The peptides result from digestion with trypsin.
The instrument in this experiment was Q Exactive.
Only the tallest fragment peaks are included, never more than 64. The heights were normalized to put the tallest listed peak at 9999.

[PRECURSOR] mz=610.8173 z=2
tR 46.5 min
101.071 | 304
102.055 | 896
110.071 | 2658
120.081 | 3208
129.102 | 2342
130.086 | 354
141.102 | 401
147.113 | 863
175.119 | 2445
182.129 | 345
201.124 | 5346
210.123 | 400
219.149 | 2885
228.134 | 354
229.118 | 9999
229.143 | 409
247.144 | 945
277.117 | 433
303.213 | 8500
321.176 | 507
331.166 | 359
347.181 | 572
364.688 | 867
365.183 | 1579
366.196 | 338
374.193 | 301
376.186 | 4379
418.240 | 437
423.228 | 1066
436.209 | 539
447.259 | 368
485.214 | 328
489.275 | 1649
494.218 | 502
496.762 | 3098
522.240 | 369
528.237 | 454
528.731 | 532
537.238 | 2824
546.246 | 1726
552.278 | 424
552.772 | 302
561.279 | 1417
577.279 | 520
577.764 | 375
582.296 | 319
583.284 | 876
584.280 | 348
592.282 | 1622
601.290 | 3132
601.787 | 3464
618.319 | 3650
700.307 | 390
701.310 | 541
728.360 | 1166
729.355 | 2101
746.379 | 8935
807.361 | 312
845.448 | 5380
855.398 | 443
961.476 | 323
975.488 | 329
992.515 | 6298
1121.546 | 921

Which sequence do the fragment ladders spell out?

Neutral mass 1219.620 Da (precursor m/z 610.8173, 2+).

y ladder as read from the C-terminus, with water plus a proton (19.018) as the base:
y1 175.119: +156.101 = R
y2 303.213: +128.094 = K
y3 418.240: +115.027 = D
y4 489.275: +71.035 = A
y5 618.319: +129.044 = E
y6 746.379: +128.060 = Q
y7 845.448: +99.069 = V
y8 992.515: +147.067 = F
From the final y ion to the full peptide (MH+): 228.11 = a mass that would fit D + L/I, or E + V, or M + P

b ladder (N-terminus first), start = proton (1.007):
b2 229.118: +228.111 = a mass that would fit D + L/I, or E + V, or M + P
b3 376.186: +147.068 = F

Result: [228.111 Da]FVQEADKR, incomplete where a mass is shown.

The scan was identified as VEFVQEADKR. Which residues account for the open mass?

- VE: calculated 228.111, observed 228.111
Its calculated mass is 1219.620 Da, and the precursor gives 1219.620.

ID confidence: very strong
Identified fragments: 101.071 is imm. Q, 102.055 is imm. E, 120.081 is imm. F, 175.119 is y(1), 201.124 is a(2), 219.149 is internal FV-CO, 228.134 is internal VQ, 229.118 is b(2), 247.144 is internal FV, 277.117 is internal EF, 303.213 is y(2), 364.688 is y(6)-H2O^2+, 365.183 is y(6)-NH3^2+, 376.186 is b(3), 418.240 is y(3), 423.228 is y(7)^2+, 489.275 is y(4), 496.762 is y(8)^2+, 552.278 is y(9)-H2O^2+, 552.772 is y(9)-NH3^2+, 561.279 is y(9)^2+, 601.290 is y(5)-NH3, 618.319 is y(5), 729.355 is y(6)-NH3, 746.379 is y(6), 845.448 is y(7), 975.488 is y(8)-NH3, 992.515 is y(8)